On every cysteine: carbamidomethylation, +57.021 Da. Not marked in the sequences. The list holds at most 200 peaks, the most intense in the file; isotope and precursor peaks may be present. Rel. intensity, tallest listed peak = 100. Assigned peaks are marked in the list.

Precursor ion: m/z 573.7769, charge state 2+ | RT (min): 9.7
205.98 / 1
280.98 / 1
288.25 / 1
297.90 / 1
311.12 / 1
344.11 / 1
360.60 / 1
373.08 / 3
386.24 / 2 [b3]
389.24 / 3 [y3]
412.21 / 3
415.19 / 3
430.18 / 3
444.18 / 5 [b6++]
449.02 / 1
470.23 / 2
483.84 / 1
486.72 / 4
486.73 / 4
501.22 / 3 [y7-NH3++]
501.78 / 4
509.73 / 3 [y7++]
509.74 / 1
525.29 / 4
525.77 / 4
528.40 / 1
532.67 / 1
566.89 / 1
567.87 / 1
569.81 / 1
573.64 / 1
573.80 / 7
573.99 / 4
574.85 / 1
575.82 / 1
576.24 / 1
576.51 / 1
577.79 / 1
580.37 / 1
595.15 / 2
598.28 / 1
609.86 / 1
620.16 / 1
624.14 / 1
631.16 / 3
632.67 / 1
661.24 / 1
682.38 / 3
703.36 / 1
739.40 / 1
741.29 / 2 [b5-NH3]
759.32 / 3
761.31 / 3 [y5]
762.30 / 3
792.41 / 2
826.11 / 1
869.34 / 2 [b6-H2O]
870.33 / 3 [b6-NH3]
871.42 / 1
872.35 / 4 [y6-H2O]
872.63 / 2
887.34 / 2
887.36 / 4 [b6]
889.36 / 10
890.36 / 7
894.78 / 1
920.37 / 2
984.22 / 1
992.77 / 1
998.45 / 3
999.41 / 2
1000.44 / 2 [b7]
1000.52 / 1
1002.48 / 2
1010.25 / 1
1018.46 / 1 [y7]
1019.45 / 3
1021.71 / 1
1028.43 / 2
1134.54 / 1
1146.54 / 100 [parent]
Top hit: KKEY[Phospho]EELK, 99%
PTMs: phosphorylation on Y4
Calculated mass: 1145.5370 Da
Precursor mass error: +2.0 ppm
Explained intensity: 53%
Bonds covered: 5 of 7
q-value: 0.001
From protein: Centromere protein F (CENPF, P49454)
Position in protein: 606-613
Protein's organism: Homo sapiens
Residues the ladder does not order: K2-E3, Y4-E5

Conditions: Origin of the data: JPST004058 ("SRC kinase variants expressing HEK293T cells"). The sample comes from Homo sapiens. Sample details: strain: HEK293T; material: cell lysate; extract: TiO2 phosphopeptide enrichment. Proteolysis: trypsin.